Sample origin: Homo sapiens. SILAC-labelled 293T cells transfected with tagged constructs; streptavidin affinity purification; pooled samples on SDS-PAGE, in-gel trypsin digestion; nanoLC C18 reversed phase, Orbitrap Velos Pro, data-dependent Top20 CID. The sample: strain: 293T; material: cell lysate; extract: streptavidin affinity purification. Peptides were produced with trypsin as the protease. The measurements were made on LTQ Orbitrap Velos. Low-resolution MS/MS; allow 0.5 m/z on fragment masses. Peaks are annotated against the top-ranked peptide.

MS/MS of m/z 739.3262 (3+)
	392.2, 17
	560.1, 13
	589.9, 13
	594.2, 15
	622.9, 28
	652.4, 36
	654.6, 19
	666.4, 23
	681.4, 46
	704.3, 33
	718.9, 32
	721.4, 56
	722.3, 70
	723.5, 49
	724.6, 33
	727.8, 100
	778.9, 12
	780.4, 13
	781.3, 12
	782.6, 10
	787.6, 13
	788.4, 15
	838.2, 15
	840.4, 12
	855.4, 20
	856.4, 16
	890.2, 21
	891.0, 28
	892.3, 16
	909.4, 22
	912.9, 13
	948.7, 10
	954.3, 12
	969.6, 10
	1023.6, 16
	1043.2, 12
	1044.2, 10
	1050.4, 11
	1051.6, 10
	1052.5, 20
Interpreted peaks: nothing assigned
ID: no reliable match
Measured neutral mass: 2214.957 Da